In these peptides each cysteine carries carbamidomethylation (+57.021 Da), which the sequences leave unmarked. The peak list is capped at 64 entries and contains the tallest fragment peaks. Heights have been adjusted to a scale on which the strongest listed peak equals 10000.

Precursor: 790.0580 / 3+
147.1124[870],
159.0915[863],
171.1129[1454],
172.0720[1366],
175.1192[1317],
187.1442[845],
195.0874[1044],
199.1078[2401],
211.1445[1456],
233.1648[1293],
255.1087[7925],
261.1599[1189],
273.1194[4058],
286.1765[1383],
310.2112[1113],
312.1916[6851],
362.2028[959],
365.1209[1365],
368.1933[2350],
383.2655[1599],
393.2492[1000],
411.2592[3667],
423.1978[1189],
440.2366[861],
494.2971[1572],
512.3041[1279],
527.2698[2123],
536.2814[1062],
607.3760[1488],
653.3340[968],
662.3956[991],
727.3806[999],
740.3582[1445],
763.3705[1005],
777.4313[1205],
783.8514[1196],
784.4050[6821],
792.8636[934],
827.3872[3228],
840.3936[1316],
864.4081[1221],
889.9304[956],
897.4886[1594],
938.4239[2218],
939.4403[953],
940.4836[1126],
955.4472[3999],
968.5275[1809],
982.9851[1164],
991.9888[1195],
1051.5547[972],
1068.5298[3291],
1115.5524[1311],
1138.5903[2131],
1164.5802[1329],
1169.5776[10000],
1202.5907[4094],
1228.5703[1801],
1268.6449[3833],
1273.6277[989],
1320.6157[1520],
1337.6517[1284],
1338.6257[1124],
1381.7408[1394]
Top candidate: NGTISVVLGGDH(+15.99)SM(+15.99)AIGSISGHAR
P(correct): 70%
Peak labels: {"255.1087": "b3-18", "784.4050": "y8", "1202.5907": "y12", "273.1194": "b3", "368.1933": "b4-18", "1138.5903": "y12-64", "527.2698": "y5", "968.5275": "y10", "897.4886": "y9", "286.1765": "int(SVV)", "172.0720": "b2", "175.1192": "y1", "840.3936": "y17-18(2+)", "1115.5524": "y11", "1337.6517": "y13-18", "783.8514": "y16-18(2+)", "991.9888": "y20(2+)", "982.9851": "y20-18(2+)", "1338.6257": "y13-17", "727.3806": "y7", "889.9304": "y18-18(2+)", "792.8636": "y16(2+)", "440.2366": "y4"}

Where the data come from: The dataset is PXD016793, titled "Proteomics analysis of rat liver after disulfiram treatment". Organism of origin: Rattus norvegicus. Experimental condition: strain: Sprague-Dawley; material: liver; treatment: none (standard diet alone); dose: 0 mg/kg body weight; medium: standard diet; time: 12 weeks. Protein digestion was performed with trypsin. Instrument: Q Exactive, HCD.